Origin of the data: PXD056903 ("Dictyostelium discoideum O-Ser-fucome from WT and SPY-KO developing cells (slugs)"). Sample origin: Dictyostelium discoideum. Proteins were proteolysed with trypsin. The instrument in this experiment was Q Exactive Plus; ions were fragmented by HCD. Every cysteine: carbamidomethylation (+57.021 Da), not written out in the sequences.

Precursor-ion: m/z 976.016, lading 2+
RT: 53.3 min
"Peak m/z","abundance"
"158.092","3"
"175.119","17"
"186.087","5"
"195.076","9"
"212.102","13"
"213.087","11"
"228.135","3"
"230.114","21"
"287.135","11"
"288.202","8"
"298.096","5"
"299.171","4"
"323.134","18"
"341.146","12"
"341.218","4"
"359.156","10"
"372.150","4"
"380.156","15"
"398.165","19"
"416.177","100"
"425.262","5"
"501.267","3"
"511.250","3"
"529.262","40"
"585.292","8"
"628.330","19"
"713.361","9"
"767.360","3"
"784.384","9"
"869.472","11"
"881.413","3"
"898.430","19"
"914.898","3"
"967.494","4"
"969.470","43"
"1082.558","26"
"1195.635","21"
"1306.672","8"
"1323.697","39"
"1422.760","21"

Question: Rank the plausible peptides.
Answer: (+42.01)-STQGLVQLLANAQCHLR
Confidence: 99%

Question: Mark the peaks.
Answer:
ion	m/z
y1-NH3	158.092
y1	175.119
int(QG)	186.087
int(TQ-H2O)	212.102
b2-H2O	213.087
int(VQ)	228.135
int(TQ)	230.114
int(TQG)	287.135
y2	288.202
int(CH)	298.096
int(QGL)	299.171
b3-H2O	341.146
int(LVQ)	341.218
b3	359.156
b4-H2O	398.165
b4	416.177
y3	425.262
a5	501.267
b5-H2O	511.250
b5	529.262
y4	585.292
b6	628.330
y6-NH3	767.360
y6	784.384
b8	869.472
y7	898.430
precursor-NH3++	967.494
y8	969.470
y9	1082.558
y10	1195.635
y11-NH3	1306.672
y11	1323.697
y12	1422.760

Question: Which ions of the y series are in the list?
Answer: y1, y2, y3, y4, y6, y7, y8, y9, y10, y11 and y12.

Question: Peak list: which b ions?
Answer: b3, b4, b5, b6 and b8.

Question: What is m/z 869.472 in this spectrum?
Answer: The ion b8 gives the peak at m/z 869.472; it corresponds to the first 8 residues (STQGLVQL), charge 1+.